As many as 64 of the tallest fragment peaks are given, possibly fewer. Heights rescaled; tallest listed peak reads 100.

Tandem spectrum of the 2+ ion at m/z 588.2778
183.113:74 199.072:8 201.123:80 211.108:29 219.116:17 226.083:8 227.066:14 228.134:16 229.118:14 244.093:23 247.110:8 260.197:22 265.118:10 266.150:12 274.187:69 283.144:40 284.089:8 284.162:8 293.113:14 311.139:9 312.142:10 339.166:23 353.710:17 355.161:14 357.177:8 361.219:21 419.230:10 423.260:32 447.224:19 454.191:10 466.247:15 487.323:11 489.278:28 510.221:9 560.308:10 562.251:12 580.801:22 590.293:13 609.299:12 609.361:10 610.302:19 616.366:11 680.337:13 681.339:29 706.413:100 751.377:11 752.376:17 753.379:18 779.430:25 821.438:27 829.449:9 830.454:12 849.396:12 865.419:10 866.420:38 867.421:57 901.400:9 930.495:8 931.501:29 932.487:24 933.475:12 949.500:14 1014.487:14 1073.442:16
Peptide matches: {"YFNAAGYDVR": "90%"}
Error: +0.3 ppm
Share of listed intensity explained: 12%
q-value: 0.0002
Organism: Chlorobaculum tepidum
Order taken from the database: Y1-F2, G6-D8, V9-R10
Peaks accounted for:
274.187: y2
283.144: a2
680.337: y6
609.299: y5
751.377: y7
865.419: y8
311.139: b2

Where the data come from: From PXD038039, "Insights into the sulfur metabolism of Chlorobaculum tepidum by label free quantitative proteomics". Biological source: Chlorobaculum tepidum TLS. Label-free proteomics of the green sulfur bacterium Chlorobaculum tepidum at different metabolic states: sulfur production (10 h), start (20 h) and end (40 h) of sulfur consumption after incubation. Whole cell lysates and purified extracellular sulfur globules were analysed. Experimental condition: material: whole cell lysate; time: 40 hours post incubation. Protein digestion was performed with trypsin. Fragmented by HCD.